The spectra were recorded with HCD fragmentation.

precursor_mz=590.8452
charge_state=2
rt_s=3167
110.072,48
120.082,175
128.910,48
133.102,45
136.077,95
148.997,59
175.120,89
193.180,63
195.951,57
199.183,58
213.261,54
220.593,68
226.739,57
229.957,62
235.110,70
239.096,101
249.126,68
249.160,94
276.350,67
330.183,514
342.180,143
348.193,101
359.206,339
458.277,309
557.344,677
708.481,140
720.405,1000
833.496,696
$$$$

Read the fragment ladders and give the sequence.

The precursor is at m/z 590.8452, its charge is 2+, and its neutral mass is 1179.676 Da.

y fragments, read from the C-terminus, starting with one water and one proton (19.018):
y1 175.120: +156.102 = R
y3 359.206: +184.086 = a mass that would fit P + S
y4 458.277: +99.071 = V
y5 557.344: +99.067 = V
y6 720.405: +163.061 = Y
y7 833.496: +113.091 = L/I
From the last y ion to the intact peptide (MH+): 347.19 = unidentified residues

We read the b series from the N-terminus, starting from a proton (1.007):
b2 235.110: +234.103 = a mass that would fit A + Y, or F + S, or H + P
b3 348.193: +113.083 = L/I

The steps fix [gap 234.103]LLYVV[gap 184.086]R, where a mass stands for residues that they leave open. Any L could be I.

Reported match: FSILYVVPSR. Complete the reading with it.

FS weighs 234.100, for the gap of 234.103.
PS weighs 184.085, for the gap of 184.086.
The peptide's calculated mass is 1179.665 Da.

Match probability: 99%
Ions assigned: immonium F 120.082; immonium Y 136.077; y1 175.120; b2 235.110; b3-H2O 330.183; y3-NH3 342.180; b3 348.193; y3 359.206; y4 458.277; y5 557.344; y6 720.405; y7 833.496